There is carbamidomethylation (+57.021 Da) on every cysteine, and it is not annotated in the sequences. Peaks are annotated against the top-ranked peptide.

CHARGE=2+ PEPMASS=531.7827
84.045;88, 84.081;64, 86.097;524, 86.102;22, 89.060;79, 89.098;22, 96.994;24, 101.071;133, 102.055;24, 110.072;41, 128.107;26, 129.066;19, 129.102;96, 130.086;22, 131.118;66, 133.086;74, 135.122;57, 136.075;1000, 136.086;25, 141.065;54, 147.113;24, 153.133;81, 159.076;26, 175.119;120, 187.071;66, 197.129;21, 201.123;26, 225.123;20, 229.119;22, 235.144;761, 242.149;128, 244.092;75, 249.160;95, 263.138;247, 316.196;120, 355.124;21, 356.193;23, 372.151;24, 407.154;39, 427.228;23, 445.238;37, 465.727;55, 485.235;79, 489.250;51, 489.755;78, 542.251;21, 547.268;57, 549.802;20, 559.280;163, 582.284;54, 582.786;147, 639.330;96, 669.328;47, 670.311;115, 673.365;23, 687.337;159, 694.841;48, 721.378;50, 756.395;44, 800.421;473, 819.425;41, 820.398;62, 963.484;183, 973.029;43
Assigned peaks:
153.133 y1
316.196 y2
445.238 y3
559.280 y4
687.337 y5
800.421 y6
963.484 y7
263.138 b2
135.122 y1-H2O
427.228 y3-H2O
542.251 y4-NH3
669.328 y5-H2O
670.311 y5-NH3
235.144 a2
242.149 LQ internal
244.092 NE internal
356.193 LQN internal
372.151 QNE internal
407.154 NEY internal
485.235 LQNE internal
84.045 immonium E-H2O
86.097 immonium L/I
101.071 immonium Q
102.055 immonium E
136.075 immonium Y
Matches:
#1 VYLQNEYK[Label:13C(6)], probability 99%
Molecular formula: C43[13C]6H73N11O15
Error: +1.8 ppm
Bonds covered: 7 of 7
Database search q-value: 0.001
Taxon: Mus musculus
Observed mass: 1061.551 Da
Residues the ladder does not order: none

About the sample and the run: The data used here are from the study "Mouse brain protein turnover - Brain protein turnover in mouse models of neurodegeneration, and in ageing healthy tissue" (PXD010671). Organism(s): Mus musculus. Conditions of this sample: medium: heavy lysine (13C6-lysine) diet. Cleavage enzyme: trypsin. How were the spectra acquired? On Q Exactive, using HCD.